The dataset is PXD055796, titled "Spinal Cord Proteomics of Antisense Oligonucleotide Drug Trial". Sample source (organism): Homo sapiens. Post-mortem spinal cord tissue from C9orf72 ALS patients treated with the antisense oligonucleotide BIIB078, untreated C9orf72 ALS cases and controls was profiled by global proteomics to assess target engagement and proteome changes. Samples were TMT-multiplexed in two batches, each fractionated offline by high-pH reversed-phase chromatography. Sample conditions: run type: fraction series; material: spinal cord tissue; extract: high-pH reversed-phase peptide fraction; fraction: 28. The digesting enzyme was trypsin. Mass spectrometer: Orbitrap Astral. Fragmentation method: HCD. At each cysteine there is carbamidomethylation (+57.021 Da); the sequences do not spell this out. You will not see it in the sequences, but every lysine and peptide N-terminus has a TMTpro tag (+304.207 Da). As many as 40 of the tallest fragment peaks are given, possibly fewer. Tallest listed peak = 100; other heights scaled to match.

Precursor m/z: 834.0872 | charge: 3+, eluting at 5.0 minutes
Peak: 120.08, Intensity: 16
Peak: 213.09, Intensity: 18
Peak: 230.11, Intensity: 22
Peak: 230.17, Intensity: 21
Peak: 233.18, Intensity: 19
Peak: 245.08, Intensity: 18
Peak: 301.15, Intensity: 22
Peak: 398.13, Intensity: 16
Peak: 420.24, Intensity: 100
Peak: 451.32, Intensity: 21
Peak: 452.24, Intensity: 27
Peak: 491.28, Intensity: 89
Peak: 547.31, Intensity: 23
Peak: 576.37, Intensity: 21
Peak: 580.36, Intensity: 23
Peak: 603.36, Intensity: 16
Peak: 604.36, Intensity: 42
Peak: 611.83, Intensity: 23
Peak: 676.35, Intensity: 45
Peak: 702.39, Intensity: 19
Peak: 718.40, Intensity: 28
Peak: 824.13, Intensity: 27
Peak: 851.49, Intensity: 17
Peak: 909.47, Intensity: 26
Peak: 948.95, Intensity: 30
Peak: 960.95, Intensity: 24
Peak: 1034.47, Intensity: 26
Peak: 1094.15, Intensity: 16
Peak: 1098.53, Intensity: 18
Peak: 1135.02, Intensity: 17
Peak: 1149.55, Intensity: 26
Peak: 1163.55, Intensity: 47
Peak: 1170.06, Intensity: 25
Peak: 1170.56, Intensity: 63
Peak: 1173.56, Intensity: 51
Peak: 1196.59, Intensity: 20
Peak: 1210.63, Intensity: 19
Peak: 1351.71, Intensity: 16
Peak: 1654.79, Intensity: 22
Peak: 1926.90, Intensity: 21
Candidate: DAINQGMDEELERDEK
P(correct): 0.99
Other contenders: none found
PTMs: only the fixed ones
Formula: C91[13C]14H172N24[15N]4O39S
Precursor error: -0.4 ppm
Matched intensity: 50%
Bonds covered: 11 of 15
Observed mass: 2499.240 Da
Explained peaks: {"b(1)": 420.24, "b(2)": 491.28, "y(8)++": 676.35, "b(3)": 604.36, "y(13)++": 948.95, "b(4)": 718.40, "b(8)": 1149.55, "b(14)++": 960.95, "y(6)++": 547.31, "y(2)": 580.36, "y(7)++": 611.83, "y(11)": 1654.79, "a(3)": 576.37, "y(1)": 451.32, "internal-DE": 245.08, "y(4)": 851.49, "y(8)": 1351.71}